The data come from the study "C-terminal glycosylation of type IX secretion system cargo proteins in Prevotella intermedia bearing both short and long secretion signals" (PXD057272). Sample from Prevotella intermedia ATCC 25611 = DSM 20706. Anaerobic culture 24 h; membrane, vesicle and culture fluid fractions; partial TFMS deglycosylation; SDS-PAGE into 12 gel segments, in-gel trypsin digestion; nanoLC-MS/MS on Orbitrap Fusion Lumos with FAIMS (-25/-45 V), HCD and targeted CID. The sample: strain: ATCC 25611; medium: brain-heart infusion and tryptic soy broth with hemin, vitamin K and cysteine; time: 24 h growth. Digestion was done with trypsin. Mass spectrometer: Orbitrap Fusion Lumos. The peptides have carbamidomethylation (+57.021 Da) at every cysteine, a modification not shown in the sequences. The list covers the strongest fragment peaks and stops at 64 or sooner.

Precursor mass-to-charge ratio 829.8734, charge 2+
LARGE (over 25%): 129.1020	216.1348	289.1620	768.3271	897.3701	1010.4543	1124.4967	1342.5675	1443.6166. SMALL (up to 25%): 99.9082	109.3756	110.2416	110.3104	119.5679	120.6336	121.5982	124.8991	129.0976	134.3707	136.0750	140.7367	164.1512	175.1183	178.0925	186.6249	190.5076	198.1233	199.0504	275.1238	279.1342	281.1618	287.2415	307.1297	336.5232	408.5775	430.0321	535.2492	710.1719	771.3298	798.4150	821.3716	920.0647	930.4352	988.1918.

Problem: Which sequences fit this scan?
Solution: SKTW(diox)NLEYNSDNR - strong

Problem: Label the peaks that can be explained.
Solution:
mz,ion
1124.4967,y9
289.1620,y2
897.3701,y7
1010.4543,y8
1443.6166,y11
216.1348,b2
1342.5675,y10
768.3271,y6
535.2492,b4
136.0750,immonium Y
175.1183,y1
198.1233,b2-H2O

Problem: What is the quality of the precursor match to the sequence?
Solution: Theory gives m/z 829.8739; the error is then -0.6 ppm.